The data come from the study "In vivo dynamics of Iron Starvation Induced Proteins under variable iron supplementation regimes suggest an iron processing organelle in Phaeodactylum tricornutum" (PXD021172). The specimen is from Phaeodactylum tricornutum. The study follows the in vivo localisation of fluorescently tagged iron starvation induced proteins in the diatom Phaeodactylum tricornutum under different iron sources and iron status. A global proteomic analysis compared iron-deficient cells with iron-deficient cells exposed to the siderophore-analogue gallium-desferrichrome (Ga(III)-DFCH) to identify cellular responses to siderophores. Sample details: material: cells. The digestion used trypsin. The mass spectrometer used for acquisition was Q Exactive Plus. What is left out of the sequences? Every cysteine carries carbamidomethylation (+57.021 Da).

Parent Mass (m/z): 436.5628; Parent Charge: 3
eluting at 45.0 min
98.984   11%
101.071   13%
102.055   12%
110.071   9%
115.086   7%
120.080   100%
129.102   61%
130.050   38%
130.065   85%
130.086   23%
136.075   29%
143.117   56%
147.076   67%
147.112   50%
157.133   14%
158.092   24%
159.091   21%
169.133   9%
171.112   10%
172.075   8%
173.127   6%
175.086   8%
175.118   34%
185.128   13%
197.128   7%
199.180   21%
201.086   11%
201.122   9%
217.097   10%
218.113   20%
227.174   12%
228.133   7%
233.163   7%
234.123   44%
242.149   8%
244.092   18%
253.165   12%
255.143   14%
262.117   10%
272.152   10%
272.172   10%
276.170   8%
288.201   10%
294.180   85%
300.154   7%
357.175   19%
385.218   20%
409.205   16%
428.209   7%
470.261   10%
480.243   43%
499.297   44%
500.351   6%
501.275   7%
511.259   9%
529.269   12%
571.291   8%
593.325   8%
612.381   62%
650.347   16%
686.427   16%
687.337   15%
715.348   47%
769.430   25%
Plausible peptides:
- LRDWSGIADFK: very strong, 99%
Modifications: none
Theoretical neutral mass: 1306.6670 Da
Bond coverage: 8 of 10
Protein match: Uncharacterized protein (PTTT1_LOCUS12423, A0A8J9SS20)
Location: 295-305
Protein's organism: Phaeodactylum tricornutum
Measured neutral mass: 1306.667 Da
Order not shown by the fragments: L1-D3
Explained peaks:
98.984   11% ?
101.071   13% ?
102.055   12% ?
110.071   9% ?
115.086   7% ?
120.080   100% immonium F
129.102   61% y_1-H2O
130.050   38% ?
130.065   85% ?
130.086   23% y_1-NH3
136.075   29% ?
143.117   56% ?
147.076   67% ?
147.112   50% y_1
157.133   14% ?
158.092   24% ?
159.091   21% immonium W
169.133   9% ?
171.112   10% ?
172.075   8% ?
173.127   6% ?
175.086   8% ?
175.118   34% ?
185.128   13% ?
197.128   7% ?
199.180   21% ?
201.086   11% ?
201.122   9% ?
217.097   10% ?
218.113   20% ?
227.174   12% ?
228.133   7% ?
233.163   7% ?
234.123   44% ?
242.149   8% internal-GIA
244.092   18% ?
253.165   12% b_2-NH3
255.143   14% ?
262.117   10% ?
272.152   10% ?
272.172   10% ?
276.170   8% y_2-H2O
288.201   10% ?
294.180   85% y_2
300.154   7% internal-IAD
357.175   19% internal-GIAD
385.218   20% b_3
409.205   16% y_3
428.209   7% ?
470.261   10% ?
480.243   43% y_4
499.297   44% ?
500.351   6% ?
501.275   7% ?
511.259   9% ?
529.269   12% ?
571.291   8% b_4
593.325   8% y_5
612.381   62% ?
650.347   16% y_6
686.427   16% ?
687.337   15% ?
715.348   47% b_6
769.430   25% ?